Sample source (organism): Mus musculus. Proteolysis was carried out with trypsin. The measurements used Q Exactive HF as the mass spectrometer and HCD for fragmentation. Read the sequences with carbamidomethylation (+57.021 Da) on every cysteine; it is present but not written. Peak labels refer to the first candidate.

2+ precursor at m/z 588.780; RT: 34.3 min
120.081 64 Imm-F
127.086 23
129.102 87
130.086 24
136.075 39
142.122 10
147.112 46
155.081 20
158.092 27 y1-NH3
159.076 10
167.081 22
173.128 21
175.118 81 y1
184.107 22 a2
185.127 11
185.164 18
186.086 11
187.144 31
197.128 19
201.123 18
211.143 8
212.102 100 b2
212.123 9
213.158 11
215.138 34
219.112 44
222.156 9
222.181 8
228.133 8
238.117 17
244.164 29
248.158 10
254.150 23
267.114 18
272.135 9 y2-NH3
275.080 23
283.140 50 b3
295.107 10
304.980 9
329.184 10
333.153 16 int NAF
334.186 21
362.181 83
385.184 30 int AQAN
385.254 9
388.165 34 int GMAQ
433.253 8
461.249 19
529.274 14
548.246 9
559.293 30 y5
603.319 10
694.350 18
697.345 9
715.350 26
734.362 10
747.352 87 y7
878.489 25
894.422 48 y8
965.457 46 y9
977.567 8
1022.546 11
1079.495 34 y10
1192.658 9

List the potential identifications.
1. PNAFGMAQANR - confident

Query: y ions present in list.
y1, y5, y7, y8, y9 and y10.

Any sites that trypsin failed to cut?
None were missed.

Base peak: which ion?
The annotation at m/z 212.102 is b2, which stands for the first 2 residues (PN), charge 1+.